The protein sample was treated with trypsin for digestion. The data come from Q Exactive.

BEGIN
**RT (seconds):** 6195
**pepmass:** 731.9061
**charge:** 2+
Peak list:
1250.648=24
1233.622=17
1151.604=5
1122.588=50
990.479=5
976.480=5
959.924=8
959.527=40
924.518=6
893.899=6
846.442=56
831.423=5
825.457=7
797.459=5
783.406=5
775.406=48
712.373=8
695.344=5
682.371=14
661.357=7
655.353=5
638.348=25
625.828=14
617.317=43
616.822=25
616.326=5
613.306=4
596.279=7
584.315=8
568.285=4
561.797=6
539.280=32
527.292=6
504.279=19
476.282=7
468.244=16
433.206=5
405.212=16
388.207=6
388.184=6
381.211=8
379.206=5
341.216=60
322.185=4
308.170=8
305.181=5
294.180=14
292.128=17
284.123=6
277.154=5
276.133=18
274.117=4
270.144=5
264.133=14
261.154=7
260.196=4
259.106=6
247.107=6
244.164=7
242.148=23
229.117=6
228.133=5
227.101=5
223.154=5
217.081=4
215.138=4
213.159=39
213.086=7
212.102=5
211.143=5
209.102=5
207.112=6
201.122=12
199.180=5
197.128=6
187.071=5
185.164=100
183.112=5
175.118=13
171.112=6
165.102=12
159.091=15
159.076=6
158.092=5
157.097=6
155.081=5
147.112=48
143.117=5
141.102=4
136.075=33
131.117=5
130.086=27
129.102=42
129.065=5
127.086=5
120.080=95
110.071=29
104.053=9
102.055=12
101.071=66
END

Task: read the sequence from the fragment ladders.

The neutral mass is 1461.798 Da for the 2+ precursor at m/z 731.9061.

For the y series, read from the C-terminus and start from water plus a proton (19.018):
y1 147.112: +128.094 = K
y2 294.180: +147.068 = F
y3 381.211: +87.031 = S
y4 468.244: +87.033 = S
y5 539.280: +71.036 = A
y6 638.348: +99.068 = V
y7 775.406: +137.058 = H
y8 846.442: +71.036 = A
y9 959.527: +113.085 = L/I
y10 1122.588: +163.061 = Y
y11 1250.648: +128.060 = Q
MH+ exceeds the last y ion by 212.16, corresponding to a mass that would fit L/I + V

b series, read from the N-terminus, beginning at a proton (1.007):
b2 213.159: +212.152 = a mass that would fit L/I + V
b3 341.216: +128.057 = Q
b4 504.279: +163.063 = Y
b(n) 825.457: +321.178 = a stretch that the mass alone does not identify
b(n) 924.518: +99.061 = V

Partial sequence: [gap 212.152]QYLAHVASSFK. L is written for L/I.

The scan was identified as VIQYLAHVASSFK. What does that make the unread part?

- VI: calculated 212.152, observed 212.152
Its calculated mass is 1461.798 Da, and the precursor gives 1461.798.

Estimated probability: 0.99
Marked peaks: 101.071 [imm(Q)]; 110.071 [imm(H)]; 120.080 [imm(F)]; 129.102 [y1-H2O]; 130.086 [y1-NH3]; 136.075 [imm(Y)]; 143.117 [VA-CO internal]; 147.112 [y1]; 159.076 [AS internal]; 171.112 [VA internal]; 185.164 [a2]; 209.102 [AH internal]; 213.159 [b2]; 242.148 [IQ internal]; 264.133 [QY-CO internal]; 277.154 [y2-NH3]; 292.128 [QY internal]; 294.180 [y2]; 308.170 [AHV internal]; 322.185 [LAH internal]; 341.216 [b3]; 379.206 [AHVA internal]; 381.211 [y3]; 388.207 [y7++]; 405.212 [IQY internal]; 468.244 [y4]; 476.282 [a4]; 504.279 [b4]; 539.280 [y5]; 561.797 [y10++]; 616.822 [y11-H2O++]; 617.317 [y11-NH3++]; 625.828 [y11++]; 638.348 [y6]; 682.371 [y12++]; 775.406 [y7]; 797.459 [a7]; 825.457 [b7]; 846.442 [y8]; 924.518 [b8]; 959.527 [y9]; 1122.588 [y10]; 1233.622 [y11-NH3]; 1250.648 [y11]